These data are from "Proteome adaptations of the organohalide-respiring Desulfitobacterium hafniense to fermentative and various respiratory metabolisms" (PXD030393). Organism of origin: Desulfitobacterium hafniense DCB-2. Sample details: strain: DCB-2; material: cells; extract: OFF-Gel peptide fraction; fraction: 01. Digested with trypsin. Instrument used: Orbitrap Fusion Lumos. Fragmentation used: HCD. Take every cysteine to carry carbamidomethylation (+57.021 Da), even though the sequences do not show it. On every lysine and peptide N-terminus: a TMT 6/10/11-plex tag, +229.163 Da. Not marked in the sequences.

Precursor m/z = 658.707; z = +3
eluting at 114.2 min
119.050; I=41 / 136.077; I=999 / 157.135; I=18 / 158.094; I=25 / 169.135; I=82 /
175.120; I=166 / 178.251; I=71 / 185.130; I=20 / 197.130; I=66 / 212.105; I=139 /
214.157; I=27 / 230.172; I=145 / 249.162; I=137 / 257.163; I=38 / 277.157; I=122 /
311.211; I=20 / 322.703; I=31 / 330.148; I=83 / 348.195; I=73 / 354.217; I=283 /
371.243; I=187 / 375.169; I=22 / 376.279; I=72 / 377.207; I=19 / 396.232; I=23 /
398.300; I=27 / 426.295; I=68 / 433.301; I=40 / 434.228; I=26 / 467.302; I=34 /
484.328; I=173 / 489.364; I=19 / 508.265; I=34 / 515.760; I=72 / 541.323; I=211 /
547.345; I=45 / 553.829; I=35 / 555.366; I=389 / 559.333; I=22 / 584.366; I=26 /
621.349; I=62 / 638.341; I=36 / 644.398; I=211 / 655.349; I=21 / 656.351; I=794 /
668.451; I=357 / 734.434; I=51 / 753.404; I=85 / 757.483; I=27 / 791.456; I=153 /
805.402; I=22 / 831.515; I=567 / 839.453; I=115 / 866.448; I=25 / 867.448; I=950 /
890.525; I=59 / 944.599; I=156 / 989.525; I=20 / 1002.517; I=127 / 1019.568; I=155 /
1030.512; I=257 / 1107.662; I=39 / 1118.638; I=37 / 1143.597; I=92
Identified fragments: y1 = 175.120 | y3 = 371.243 | y4 = 484.328 | y5 = 555.366 | y6 = 668.451 | y7 = 831.515 | y8 = 944.599 | y9 = 1107.662 | b2 = 426.295 | b3 = 541.323 | b4 = 656.351 | b5 = 753.404 | b6 = 867.448 | b7 = 1030.512 | b8 = 1143.597 | y1-NH3 = 158.094 | y2-NH3 = 257.163 | y3-NH3 = 354.217 | y4-NH3 = 467.302 | b4-H2O = 638.341 | a2 = 398.300 | a6 = 839.453 | a7 = 1002.517 | int. LA-CO = 157.135 | int. PV-CO = 169.135 | int. LA = 185.130 | int. PV = 197.130 | int. PN = 212.105 | int. YL-CO = 249.162 | int. YL = 277.157 | int. YLA = 348.195 | int. PNY = 375.169 | Y immonium = 136.077 | whole tag = 230.172
Suggested sequence: PVDDPNYLYLALPVR
Certainty: confident
Next best: none
Formula: C90[13C]4H145N20[15N]O25
Calculated monoisotopic mass: 1973.0825 Da
Share of listed intensity explained: 82%
Bond coverage: 12 of 14
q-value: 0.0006
Source protein: Beta sliding clamp (Dhaf_0002, B8FXW7)
Taxon: Desulfitobacterium hafniense
Precursor neutral mass: 1973.099 Da
Order not fixed by the main ion series: P1-V2, P13-V14